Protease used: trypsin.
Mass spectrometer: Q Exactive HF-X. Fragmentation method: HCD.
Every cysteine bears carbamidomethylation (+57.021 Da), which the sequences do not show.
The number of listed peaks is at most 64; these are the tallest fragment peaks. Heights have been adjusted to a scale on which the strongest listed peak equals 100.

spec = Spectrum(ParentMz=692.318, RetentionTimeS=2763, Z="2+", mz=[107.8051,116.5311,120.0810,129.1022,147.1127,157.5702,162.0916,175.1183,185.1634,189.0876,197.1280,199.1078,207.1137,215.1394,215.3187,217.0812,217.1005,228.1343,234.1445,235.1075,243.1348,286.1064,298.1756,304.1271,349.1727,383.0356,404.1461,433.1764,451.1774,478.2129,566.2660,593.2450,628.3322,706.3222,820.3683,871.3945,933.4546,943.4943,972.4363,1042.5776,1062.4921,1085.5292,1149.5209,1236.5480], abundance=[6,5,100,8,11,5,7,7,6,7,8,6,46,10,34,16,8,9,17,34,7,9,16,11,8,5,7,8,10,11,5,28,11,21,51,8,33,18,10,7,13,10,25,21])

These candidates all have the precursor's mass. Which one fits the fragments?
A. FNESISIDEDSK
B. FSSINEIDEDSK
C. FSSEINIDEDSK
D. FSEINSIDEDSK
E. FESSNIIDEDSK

The peptide is FSSEINIDEDSK (C).

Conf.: confident, 99%
Peak annotations:
120.0810	F immonium
129.1022	y1-H2O
147.1127	y1
189.0876	internal SE-CO
207.1137	a2
215.1394	internal EI-CO
217.0812	internal SE
217.1005	b2-H2O
228.1343	internal IN
234.1445	y2
235.1075	b2
243.1348	internal EI
304.1271	b3-H2O
349.1727	y3
433.1764	b4-H2O
451.1774	b4
478.2129	y4
566.2660	y10-H2O++
593.2450	y5
706.3222	y6
820.3683	y7
933.4546	y8
1062.4921	y9
1149.5209	y10
1236.5480	y11